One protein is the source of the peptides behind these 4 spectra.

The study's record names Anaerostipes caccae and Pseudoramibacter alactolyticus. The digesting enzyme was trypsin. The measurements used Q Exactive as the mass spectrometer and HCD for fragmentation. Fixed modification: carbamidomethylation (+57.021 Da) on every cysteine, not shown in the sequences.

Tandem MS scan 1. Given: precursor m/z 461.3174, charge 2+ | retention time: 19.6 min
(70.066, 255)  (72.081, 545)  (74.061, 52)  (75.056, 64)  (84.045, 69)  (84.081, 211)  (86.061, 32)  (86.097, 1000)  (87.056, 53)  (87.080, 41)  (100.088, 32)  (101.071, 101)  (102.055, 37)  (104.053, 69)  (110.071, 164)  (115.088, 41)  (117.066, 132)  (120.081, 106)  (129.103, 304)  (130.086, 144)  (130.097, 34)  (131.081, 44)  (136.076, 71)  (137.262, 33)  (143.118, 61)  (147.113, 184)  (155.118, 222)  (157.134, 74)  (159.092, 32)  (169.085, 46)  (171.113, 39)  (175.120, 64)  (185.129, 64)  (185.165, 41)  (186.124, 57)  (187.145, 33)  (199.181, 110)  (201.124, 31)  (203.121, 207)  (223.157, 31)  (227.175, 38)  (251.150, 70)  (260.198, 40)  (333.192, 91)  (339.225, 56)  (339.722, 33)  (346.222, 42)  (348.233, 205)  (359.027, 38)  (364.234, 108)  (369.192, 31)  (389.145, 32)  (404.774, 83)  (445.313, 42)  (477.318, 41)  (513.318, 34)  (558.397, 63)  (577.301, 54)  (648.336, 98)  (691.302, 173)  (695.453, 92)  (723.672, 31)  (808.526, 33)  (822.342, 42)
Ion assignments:
147.113 → y1 +K
445.313 → y4 +LGK
558.397 → y5 +L
695.453 → y6 +H
348.233 → y6²⁺
404.774 → y7²⁺ +L
227.175 → b2 +LL
364.234 → b3 +H
477.318 → b4 +L
129.103 → y1-H2O
130.086 → y1-NH3
339.722 → y6-NH3²⁺
346.222 → b3-H2O
199.181 → a2
84.081 → immonium K-NH3
86.097 → immonium L/I
110.071 → immonium H
Top hit: LLHLLGKK
Reliability: 0.98

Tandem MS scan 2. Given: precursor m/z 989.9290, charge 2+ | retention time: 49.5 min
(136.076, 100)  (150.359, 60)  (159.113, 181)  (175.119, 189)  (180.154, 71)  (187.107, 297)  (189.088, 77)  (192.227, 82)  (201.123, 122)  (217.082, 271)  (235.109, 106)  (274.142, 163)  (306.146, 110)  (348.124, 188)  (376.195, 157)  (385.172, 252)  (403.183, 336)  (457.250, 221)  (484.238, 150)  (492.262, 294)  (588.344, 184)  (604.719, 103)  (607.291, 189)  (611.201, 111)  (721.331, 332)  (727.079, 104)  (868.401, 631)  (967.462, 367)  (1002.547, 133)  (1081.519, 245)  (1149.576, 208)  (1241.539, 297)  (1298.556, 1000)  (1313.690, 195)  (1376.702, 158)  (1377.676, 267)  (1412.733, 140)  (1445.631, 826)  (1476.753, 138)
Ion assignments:
175.119 → y1 +R
492.262 → y4 +SVM
607.291 → y5 +D
721.331 → y6 +N
868.401 → y7 +F
967.462 → y8 +V
484.238 → y8²⁺
1081.519 → y9 +N
1241.539 → y10 +C
1298.556 → y11 +G
1445.631 → y12 +F
187.107 → b2 +SV
274.142 → b3 +S
403.183 → b4 +E
385.172 → b4-H2O
159.113 → a2
189.088 → internal SE-CO
217.082 → internal SE
348.124 → internal SEM
Top hit: SVSEMFGCNVFNDSVMR
Reliability: 0.99

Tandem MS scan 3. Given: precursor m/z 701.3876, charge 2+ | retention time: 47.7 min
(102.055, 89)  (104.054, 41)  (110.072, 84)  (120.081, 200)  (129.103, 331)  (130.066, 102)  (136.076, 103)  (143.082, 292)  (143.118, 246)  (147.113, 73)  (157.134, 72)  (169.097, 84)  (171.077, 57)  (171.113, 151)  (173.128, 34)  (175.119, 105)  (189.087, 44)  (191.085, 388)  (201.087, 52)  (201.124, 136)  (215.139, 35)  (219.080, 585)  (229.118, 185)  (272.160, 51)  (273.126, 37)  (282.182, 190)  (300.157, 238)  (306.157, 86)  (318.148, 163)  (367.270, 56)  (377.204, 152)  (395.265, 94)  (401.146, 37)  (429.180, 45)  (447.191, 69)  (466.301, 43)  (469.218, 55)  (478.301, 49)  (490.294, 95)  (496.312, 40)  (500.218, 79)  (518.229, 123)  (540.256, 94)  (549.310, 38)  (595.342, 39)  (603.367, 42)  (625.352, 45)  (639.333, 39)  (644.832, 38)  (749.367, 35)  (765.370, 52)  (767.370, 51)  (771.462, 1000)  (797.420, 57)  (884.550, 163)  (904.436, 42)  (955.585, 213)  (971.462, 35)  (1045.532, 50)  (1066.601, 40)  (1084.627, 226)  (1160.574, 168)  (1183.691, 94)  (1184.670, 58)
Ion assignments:
147.113 → y1 +K
377.204 → y3 +TE
603.367 → y5 +LI
771.462 → y7 +PA
884.550 → y8 +I
955.585 → y9 +A
1084.627 → y10 +E
1183.691 → y11 +V
219.080 → b2 +SM
318.148 → b3 +V
447.191 → b4 +E
518.229 → b5 +A
129.103 → y1-H2O
429.180 → b4-H2O
500.218 → b5-H2O
191.085 → a2
169.097 → internal PA
201.087 → internal EA
201.124 → internal VE-CO
215.139 → internal IT
229.118 → internal VE
282.182 → internal AIP
300.157 → internal VEA
395.265 → internal IPAL
496.312 → internal PALIT
625.352 → internal PALITE
102.055 → immonium E
104.054 → immonium M
Top hit: SMVEAIPALITEK
Reliability: 0.99

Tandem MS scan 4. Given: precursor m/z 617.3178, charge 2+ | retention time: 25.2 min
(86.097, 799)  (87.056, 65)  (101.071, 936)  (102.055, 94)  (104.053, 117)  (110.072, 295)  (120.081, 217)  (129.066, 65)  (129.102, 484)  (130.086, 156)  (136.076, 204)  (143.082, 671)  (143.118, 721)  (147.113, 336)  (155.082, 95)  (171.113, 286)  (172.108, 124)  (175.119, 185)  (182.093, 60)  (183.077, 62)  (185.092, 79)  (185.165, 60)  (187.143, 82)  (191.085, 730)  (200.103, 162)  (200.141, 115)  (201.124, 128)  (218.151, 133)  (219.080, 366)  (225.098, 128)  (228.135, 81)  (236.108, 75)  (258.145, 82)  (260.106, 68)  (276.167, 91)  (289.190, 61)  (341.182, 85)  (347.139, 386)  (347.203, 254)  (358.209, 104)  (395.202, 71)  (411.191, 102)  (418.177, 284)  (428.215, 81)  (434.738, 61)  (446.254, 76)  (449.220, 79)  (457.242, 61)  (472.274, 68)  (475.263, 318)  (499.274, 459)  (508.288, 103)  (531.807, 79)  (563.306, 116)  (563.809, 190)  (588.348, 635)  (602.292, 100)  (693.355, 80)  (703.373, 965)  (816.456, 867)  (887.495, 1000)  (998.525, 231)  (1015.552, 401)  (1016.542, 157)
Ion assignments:
175.119 → y1 +R
276.167 → y2 +T
347.203 → y3 +A
475.263 → y4 +Q
588.348 → y5 +I
703.373 → y6 +D
816.456 → y7 +L
887.495 → y8 +A
1015.552 → y9 +Q
219.080 → b2 +SM
347.139 → b3 +Q
418.177 → b4 +A
998.525 → y9-NH3
499.274 → y9-H2O²⁺
191.085 → a2
172.108 → internal QA-CO
200.103 → internal QA
260.106 → internal MQ
428.215 → internal QALD
86.097 → immonium L/I
101.071 → immonium Q
104.053 → immonium M
Top hit: SMQALDIQATR
Reliability: 0.99

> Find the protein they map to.
Glutamate--ammonia ligase, catalytic domain protein (glnA, B0MIV8, Anaerostipes caccae).

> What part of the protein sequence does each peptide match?
SVSEMFGCNVFNDSVMR (6-22), SMQALDIQATR (170-180), LLHLLGKK (181-188), SMVEAIPALITEK (540-552).

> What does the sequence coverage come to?
49 of 706 residues covered (7%).